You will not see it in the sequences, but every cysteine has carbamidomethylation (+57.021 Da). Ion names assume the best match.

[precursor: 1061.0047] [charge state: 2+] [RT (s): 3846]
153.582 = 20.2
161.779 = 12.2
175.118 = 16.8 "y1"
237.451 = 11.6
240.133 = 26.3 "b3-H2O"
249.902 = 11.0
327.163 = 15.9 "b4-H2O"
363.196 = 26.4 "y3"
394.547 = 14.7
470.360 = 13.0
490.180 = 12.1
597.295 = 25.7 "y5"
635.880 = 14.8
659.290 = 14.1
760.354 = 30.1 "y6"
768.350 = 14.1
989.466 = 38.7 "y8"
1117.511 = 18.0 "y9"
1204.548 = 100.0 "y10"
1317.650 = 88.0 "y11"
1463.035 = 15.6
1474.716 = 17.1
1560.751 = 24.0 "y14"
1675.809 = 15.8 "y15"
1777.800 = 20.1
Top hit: GTVSTDSGVLSQTQYSFSTR 99%
PTMs: none
Monoisotopic mass: 2120.0022 Da
Matched intensity: 69%
Cleavages seen: 10 of 19
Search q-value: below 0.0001
Organism: Nitrospira moscoviensis
Measured neutral mass: 2119.995 Da

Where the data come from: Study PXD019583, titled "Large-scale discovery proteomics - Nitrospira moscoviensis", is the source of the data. Sample source (organism): Nitrospira moscoviensis. Experimental condition: run type: fraction series; strain: M-1; genome: NZ_CP011801.1; material: cells; medium: NOB mineral salts medium with nitrite; setting: membrane bioreactor, steady state; extract: soluble protein fraction, high pH reversed-phase fractionated; fraction: high pH fraction 8. Cleaved with trypsin. Instrument: Q Exactive.